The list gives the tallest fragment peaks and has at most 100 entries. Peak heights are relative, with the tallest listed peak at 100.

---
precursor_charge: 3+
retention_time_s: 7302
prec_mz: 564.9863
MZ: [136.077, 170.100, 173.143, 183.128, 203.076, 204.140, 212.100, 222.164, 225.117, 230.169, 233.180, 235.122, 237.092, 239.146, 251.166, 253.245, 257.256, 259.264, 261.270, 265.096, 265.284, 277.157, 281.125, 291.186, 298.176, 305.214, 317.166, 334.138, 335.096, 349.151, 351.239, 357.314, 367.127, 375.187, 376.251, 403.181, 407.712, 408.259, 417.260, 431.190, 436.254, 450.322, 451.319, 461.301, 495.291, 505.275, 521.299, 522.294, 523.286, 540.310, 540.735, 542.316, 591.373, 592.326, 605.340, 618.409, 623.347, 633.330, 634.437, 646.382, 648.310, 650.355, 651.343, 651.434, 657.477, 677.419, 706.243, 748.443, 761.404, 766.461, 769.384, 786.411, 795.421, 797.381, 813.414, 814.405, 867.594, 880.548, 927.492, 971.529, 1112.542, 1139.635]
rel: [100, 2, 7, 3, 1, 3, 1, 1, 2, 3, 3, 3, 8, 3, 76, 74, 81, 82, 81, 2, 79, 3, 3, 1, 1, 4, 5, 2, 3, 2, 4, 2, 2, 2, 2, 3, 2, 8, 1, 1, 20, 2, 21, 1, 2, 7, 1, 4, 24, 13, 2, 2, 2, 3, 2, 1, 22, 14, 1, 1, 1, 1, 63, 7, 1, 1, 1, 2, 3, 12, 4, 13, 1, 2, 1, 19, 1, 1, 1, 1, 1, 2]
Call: [TMTpro]-MSQYLDSLK[TMTpro] (confident)
Formula: C63[13C]14H127N13[15N]4O22S; Calculated mass: 1691.9413 Da; Precursor error: -2.5 ppm; Share of listed intensity explained: 36%; Bonds covered: 7 of 8; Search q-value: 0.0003; Protein: NADH-cytochrome b5 reductase (LOC100752211, G3H3L4); Location: 131-139; Order not shown by the fragments: S7-L8
Explained peaks:
* 136.077 = Imm-Y
* 305.214 = cleaved tag
* 408.259 = a1
* 436.254 = b1
* 451.319 = y1
* 495.291 = a2
* 505.275 = b2-18
* 523.286 = b2
* 623.347 = a3
* 633.330 = b3-18
* 651.343 = b3
* 651.434 = y3
* 766.461 = y4
* 786.411 = a4
* 797.381 = b4-17
* 814.405 = b4
* 927.492 = b5

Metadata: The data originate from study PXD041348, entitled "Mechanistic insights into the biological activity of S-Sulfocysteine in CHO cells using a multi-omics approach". Sample from Cricetulus griseus. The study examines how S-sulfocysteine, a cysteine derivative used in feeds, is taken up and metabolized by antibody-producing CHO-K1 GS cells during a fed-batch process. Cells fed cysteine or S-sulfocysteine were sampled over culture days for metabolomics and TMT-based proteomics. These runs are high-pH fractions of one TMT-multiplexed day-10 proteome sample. Sample conditions: run type: fraction series; strain: CHO-K1 GS; material: cells; extract: tryptic peptides, high pH reversed-phase fraction; fraction: fraction 3. Peptides were produced with trypsin as the protease. Instrument of acquisition: timsTOF Pro.